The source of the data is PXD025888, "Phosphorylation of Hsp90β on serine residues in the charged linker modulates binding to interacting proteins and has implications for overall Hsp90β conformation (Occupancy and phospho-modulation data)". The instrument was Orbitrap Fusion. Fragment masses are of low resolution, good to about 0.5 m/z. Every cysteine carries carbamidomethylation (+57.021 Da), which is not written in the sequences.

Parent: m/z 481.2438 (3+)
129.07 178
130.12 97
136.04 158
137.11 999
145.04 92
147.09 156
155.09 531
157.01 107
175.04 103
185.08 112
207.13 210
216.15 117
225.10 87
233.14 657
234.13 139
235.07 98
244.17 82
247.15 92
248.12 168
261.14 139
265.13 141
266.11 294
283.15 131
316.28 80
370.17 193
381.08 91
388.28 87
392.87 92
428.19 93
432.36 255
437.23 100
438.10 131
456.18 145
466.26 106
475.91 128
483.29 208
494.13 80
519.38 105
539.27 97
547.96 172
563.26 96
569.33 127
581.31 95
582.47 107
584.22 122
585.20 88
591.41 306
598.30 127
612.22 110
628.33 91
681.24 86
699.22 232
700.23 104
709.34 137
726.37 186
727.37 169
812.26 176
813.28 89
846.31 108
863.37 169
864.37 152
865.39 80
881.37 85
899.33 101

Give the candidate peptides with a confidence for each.
IFSGSSHQDLSQK(+8.01) (0.99)

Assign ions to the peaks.
137.11 (y1-H2O), 155.09 (y1), 233.14 (a2), 261.14 (b2), 265.13 (y2-H2O), 266.11 (y2-NH3), 283.15 (y2), 370.17 (y3), 432.36 (y7++), 466.26 (y4-NH3), 475.91 (y8++), 483.29 (y4), 519.38 (y9++), 547.96 (y10++), 581.31 (y5-NH3), 591.41 (y11++), 598.30 (y5), 726.37 (y6), 863.37 (y7)

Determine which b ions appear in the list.
b2.

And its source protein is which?
Ribose-phosphate pyrophosphokinase 1 (PRPS1, P60891), residues 6 to 18; the same sequence is also encoded elsewhere (other genes: 1).

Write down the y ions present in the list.
y1, y2, y3, y4, y5, y6, y7, y8, y9, y10 and y11.

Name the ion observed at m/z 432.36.
m/z 432.36 = y7++; the last 7 residues (HQDLSQK), charge 2+.